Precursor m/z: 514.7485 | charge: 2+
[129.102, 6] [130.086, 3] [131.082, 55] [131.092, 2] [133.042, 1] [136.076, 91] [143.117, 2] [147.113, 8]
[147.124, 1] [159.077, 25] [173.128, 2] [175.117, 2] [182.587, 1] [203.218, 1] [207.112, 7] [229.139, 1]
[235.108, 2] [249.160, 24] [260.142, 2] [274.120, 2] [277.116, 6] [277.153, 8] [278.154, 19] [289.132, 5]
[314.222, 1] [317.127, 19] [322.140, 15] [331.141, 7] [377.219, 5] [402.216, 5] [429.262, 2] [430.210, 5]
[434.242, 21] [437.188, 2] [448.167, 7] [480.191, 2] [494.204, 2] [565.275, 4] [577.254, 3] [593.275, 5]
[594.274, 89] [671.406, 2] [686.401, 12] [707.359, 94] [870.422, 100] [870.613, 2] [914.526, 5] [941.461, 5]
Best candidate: SAYLC[+57.0215]GVMK
Confidence: 99%
Modifications: carbamidomethylation on C5 | Cleavages seen: 8 of 8 | Observed mass: 1027.482 Da | Residues the ladder does not order: none
Ions assigned: y1-H2O = 129.10, y1-NH3 = 130.09, a2 = 131.08, immonium C(cam) = 133.04, immonium Y = 136.08, y1 = 147.11, b2 = 159.08, internal AY-CO = 207.11, internal AY = 235.11, internal YL-CO = 249.16, y2-H2O = 260.14, internal LC[+57.0215] = 274.12, internal YL = 277.15, y2 = 278.15, internal C[+57.0215]GV = 317.13, b3 = 322.14, y3 = 377.22, internal LC[+57.0215]GV = 430.21, y4 = 434.24, internal YLC[+57.0215] = 437.19, internal C[+57.0215]GVM = 448.17, internal YLC[+57.0215]G = 494.20, y5 = 594.27, y6 = 707.36, y7 = 870.42, y8 = 941.46

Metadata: The study's record names Spodoptera frugiperda and Trichoplusia ni. Sample details: strain: High Five; material: cells; extract: tryptic peptides, high pH reversed-phase prefractionated; method: MaxQuant Andromeda peak list, HCD FTMS. Enzyme: trypsin. Peaks come from MaxQuant's processed lists, in which most multiply charged fragments are given as 1+.